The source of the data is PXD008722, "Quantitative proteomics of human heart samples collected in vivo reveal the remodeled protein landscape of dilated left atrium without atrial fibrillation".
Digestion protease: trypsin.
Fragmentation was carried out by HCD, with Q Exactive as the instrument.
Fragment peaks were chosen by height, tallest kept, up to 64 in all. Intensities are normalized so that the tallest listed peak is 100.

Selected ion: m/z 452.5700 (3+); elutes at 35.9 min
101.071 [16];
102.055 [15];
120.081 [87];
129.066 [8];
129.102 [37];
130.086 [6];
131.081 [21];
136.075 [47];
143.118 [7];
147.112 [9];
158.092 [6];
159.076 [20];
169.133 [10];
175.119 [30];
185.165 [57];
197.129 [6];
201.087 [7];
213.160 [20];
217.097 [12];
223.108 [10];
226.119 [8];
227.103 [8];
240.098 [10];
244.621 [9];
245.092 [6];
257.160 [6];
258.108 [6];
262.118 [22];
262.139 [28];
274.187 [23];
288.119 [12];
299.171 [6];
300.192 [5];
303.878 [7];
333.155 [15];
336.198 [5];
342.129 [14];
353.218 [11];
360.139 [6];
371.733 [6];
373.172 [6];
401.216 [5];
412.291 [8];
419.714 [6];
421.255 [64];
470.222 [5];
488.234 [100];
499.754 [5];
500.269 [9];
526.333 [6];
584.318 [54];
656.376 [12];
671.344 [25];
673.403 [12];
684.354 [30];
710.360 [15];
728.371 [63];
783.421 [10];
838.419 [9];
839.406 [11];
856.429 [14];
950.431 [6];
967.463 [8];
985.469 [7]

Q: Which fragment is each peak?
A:
175.12  y1 +R
274.19  y2 +V
421.26  y3 +F
584.32  y4 +Y
671.34  y5 +S
728.37  y6 +G
856.43  y7 +Q
985.47  y8 +E
213.16  b2 +VL
300.19  b3 +S
500.27  b5 +AE
158.09  y1-NH3
257.16  y2-NH3
710.36  y6-H2O
838.42  y7-H2O
839.41  y7-NH3
419.71  y7-H2O²⁺
967.46  y8-H2O
353.22  b4-H2O
185.17  a2
131.08  internal SA-CO
159.08  internal SA
201.09  internal AE
240.10  internal EQ-H2O
258.11  internal EQ
288.12  internal SAE
101.07  Imm-Q
102.06  Imm-E
120.08  Imm-F
136.08  Imm-Y

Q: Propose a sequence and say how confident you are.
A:
- VLSAEQGSYFVR	very high
Apparently also in the isolation window: FNALKVPVPEDK (3+, m/z 452.92): y1 147.11, b2 262.12, y2 262.14, b3 333.16, y4 488.23, b6 673.40, y6 684.35, y7 783.42